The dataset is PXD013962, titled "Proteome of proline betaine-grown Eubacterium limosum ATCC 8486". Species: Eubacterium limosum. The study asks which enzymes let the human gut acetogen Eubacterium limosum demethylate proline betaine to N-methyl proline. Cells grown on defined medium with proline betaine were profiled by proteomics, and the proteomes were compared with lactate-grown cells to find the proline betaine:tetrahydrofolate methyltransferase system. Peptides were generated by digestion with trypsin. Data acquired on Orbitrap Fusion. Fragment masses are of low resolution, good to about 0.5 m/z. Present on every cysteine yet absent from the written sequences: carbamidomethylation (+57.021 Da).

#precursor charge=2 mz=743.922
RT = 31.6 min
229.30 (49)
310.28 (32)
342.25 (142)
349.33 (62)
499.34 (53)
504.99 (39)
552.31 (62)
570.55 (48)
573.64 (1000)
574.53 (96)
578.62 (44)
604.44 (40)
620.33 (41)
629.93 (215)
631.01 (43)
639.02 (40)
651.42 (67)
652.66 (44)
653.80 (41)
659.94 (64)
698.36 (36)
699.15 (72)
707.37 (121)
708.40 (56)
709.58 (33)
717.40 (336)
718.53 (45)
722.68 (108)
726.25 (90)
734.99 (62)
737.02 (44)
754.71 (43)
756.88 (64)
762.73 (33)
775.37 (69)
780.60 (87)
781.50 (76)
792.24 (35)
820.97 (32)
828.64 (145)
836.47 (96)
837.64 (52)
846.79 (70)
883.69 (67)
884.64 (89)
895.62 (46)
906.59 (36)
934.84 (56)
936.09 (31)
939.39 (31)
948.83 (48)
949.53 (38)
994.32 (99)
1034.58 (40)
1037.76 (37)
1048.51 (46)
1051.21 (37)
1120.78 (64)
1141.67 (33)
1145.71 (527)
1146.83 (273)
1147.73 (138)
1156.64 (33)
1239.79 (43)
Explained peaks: 349.33 y3 +TTK | 707.37 y7 | 836.47 y8 +E | 1145.71 y11 +PIV | 573.64 y11^2 | 629.93 y12^2 +L | 229.30 b2 +DI | 342.25 b3 +L | 552.31 b5 +PI | 651.42 b6 +V | 780.60 b7 +E | 1239.79 b12 | 906.59 b9-H2O | 734.99 precursor-H2O^2 | 708.40 y7 iso1 | 1146.83 y11 iso1
Match: DILPIVEGSTITTK
Confidence: 0.99
PTMs: none | Elemental formula: C66H115N15O23 | Monoisotopic mass: 1485.8290 Da | Intensity explained: 50% | Observed mass: 1485.829 Da